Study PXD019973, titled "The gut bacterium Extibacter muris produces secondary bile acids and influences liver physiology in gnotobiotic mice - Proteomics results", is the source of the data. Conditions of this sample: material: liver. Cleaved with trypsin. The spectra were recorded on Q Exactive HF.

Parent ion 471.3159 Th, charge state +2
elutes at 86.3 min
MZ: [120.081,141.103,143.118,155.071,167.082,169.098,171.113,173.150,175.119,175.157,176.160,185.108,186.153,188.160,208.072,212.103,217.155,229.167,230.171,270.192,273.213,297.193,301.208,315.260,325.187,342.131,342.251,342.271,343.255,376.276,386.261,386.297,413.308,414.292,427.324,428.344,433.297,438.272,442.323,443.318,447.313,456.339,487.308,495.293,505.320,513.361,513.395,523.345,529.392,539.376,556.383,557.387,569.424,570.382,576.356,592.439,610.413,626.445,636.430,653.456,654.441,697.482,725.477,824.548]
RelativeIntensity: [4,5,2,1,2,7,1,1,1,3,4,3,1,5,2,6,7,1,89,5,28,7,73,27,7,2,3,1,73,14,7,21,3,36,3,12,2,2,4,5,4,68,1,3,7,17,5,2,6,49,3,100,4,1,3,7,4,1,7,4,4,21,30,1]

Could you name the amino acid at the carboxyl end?
V, valine.

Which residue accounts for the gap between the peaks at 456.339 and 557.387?
The gap equals 101.048 and corresponds to threonine (T), which has a residue mass of 101.048.

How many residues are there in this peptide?
7 residues in total.

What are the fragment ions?
b3 557.387
cleaved tag 230.171
b1 343.255
b2 456.339
b3-H2O 539.376
b5 725.477
a1 315.260
a5 697.482
a2 428.344
y2 217.155
int. PA 169.098
b4-H2O 636.430
a3 529.392
int. PA-CO 141.103
b4 654.441
int. AV-CO 143.118
int. AV 171.113
a4 626.445
b6 824.548

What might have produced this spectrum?
[+229.1629]-LITPAVV
How sure: very likely
Could also be: n/a